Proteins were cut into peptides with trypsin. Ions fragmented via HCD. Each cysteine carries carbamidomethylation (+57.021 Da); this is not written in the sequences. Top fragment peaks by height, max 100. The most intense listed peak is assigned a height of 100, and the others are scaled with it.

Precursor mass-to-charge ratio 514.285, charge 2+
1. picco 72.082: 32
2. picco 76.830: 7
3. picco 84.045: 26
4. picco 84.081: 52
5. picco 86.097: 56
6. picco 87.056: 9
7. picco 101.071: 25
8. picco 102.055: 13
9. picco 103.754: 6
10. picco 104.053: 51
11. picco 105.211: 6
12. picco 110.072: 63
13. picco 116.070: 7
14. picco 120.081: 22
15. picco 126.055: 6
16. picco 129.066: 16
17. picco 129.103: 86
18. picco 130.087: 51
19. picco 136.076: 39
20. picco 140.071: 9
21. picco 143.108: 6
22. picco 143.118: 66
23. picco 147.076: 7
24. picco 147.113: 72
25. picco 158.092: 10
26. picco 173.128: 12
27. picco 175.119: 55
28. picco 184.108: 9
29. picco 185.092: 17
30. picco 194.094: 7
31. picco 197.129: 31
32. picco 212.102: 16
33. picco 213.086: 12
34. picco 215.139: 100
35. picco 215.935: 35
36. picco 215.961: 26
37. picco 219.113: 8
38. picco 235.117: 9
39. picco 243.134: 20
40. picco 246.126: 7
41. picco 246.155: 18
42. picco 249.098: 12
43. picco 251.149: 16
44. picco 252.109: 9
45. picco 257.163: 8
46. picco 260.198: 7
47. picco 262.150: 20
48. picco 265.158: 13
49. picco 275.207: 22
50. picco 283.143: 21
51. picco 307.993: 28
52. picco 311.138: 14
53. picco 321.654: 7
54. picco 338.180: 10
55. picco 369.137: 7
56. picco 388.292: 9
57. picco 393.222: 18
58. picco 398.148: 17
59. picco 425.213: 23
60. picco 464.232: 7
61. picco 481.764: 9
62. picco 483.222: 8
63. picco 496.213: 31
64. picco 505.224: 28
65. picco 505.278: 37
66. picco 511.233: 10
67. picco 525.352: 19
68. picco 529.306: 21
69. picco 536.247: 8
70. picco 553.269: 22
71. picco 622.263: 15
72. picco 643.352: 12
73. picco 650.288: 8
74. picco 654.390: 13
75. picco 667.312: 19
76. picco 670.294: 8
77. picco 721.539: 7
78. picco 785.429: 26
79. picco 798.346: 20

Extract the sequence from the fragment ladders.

The precursor is at m/z 514.285, its charge is 2+, and its neutral mass is 1026.555 Da.

y ladder as read from the C-terminus, with water plus a proton (19.018) as the base:
y1 147.113: +128.095 = K
y2 275.207: +128.094 = K
y3 388.292: +113.085 = L/I
y4 525.352: +137.060 = H
y5 654.390: +129.038 = E
y6 785.429: +131.039 = M
How far from the last y ion to MH+? 242.13 = a mass that would fit E + L/I, or K + N

That gives <242.13>MEHLKK; these steps do not settle the rest. Each L may be isoleucine.

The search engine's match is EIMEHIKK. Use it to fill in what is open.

EI weighs 242.127, for the gap of 242.13.
Whole peptide: calculated 1026.553 Da, measured 1026.555.

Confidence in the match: almost certain, 99%
Fragment ions: y1 +K = 147.113; y2 +K = 275.207; y3 +I = 388.292; y4 +H = 525.352; y5 +E = 654.390; y6 +M = 785.429; y6(2+) = 393.222; b2 +EI = 243.134; y1-H2O = 129.103; y1-NH3 = 130.087; b5-H2O = 622.263; a1 = 102.055; a2 = 215.139; p-H2O(2+) = 505.278; int MEH = 398.148; int IMEH = 511.233; E-H2O immonium = 84.045; K-NH3 immonium = 84.081; L/I immonium = 86.097; M immonium = 104.053; H immonium = 110.072